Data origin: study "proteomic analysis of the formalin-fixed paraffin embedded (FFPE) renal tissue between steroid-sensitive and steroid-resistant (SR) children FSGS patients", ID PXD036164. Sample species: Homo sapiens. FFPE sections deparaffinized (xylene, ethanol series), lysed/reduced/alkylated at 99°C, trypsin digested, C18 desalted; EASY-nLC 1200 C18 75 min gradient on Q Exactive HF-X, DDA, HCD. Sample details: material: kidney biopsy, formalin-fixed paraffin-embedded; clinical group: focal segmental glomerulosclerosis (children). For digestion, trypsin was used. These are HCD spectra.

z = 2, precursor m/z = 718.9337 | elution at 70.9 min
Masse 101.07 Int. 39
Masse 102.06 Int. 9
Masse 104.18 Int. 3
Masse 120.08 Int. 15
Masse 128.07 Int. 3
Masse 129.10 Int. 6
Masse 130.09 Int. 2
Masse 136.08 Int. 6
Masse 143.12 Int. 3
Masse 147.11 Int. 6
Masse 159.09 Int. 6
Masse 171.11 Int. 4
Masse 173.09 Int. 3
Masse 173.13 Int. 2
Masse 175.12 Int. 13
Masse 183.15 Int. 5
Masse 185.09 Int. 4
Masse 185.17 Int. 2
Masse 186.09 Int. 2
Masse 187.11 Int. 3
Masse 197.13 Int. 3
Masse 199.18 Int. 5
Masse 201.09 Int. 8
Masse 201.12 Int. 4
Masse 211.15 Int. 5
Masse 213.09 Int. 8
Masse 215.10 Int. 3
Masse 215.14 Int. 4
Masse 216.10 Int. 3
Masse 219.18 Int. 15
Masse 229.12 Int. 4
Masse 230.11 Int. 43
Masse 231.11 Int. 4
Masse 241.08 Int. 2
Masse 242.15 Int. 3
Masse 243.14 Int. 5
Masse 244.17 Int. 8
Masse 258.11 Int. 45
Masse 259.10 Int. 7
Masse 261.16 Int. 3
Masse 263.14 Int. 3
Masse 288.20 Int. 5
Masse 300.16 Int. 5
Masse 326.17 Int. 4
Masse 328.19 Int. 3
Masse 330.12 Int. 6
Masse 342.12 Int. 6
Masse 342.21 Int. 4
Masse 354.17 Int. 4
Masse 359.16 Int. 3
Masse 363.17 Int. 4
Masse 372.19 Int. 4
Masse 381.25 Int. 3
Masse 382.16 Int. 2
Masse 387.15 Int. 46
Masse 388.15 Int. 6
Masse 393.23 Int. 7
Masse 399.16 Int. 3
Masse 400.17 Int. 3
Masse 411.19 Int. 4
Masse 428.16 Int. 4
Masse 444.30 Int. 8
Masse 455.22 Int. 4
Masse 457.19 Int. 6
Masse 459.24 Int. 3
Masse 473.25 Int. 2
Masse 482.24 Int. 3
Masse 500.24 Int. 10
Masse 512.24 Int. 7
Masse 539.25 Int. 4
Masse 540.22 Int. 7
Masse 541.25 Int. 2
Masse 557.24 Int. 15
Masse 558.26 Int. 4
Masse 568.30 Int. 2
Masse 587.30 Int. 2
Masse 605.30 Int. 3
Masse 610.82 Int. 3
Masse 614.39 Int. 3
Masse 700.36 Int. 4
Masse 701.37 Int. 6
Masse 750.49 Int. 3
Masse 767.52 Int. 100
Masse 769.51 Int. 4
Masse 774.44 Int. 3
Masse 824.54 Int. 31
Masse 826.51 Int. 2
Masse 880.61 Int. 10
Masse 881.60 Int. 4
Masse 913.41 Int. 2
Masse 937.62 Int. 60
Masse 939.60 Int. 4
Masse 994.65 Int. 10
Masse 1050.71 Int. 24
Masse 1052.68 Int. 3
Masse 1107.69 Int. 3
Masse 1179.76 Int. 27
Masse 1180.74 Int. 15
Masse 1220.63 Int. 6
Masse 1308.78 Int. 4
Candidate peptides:
1. [+57.0215]-AEELGLPILGVLR	80%
2. AE[+57.0215]ELGLPILGVLR	5%
Same sequence; the site is what is uncertain.
Organism: Homo sapiens
Observed mass: 1435.853 Da
Ion assignments under the best match: y1 (175.12); y2 (288.20); y4 (444.30); y7 (767.52); y8 (880.61); y9 (937.62); y10 (1050.71); y11 (1179.76); y12 (1308.78); b2 (258.11); b3 (387.15); b4 (500.24); y7-NH3 (750.49); b5-H2O (539.25); a1 (101.07); a2 (230.11); a3 (359.16); int LG-CO (143.12); int LG (171.11); int LP-CO (183.15); int LP (211.15); int EL-CO (215.14); int EL (243.14); int ELG (300.16); imm(E) (102.06)